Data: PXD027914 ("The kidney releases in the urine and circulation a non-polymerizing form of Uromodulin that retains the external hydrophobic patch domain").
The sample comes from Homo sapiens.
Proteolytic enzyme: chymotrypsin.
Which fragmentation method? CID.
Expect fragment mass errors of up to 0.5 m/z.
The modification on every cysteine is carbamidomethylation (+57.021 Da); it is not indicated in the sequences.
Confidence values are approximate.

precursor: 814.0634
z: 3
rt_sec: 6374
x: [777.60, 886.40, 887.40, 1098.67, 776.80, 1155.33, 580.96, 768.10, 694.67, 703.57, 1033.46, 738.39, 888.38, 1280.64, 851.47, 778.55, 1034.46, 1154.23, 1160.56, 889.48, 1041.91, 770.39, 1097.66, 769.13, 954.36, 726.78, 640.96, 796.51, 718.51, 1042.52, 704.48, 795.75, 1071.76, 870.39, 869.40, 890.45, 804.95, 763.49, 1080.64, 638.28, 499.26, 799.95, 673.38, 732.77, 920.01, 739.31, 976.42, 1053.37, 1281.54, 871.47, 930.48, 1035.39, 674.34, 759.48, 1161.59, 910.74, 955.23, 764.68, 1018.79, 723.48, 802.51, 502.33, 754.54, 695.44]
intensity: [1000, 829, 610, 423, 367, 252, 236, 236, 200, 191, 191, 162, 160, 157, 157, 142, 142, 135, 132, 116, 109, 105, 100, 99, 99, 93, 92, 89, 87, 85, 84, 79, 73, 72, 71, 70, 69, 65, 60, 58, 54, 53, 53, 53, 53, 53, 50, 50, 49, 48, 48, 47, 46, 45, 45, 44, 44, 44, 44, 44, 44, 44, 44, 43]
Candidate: EDIPPADLSDQVPDTESETRIL
Certainty: good, 90%
Mods: none; Error: +1.3 ppm; Cleavages seen: 8 of 21; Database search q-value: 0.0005; Protein's organism: Homo sapiens; Precursor neutral mass: 2439.168 Da; Peptide ends: one end was not made by the enzyme; Order not fixed by the main ion series: E1-I3, P4-D7, S9-D10, Q11-V12, P13-E16, S17-E18, T19-I21
Interpreted peaks: [(502.33, "y4"), (580.96, "y10^2+"), (640.96, "b12^2+"), (694.67, "y12^2+"), (718.51, "y6"), (738.39, "b7"), (739.31, "b7 M+1"), (851.47, "b8"), (930.48, "y8-H2O"), (1041.91, "y19^2+"), (1053.37, "b10"), (1098.67, "y20^2+ or b20^2+"), (1155.33, "b21^2+"), (1160.56, "y10"), (1161.59, "y10 M+1"), (1280.64, "b12"), (1281.54, "b12 M+1")]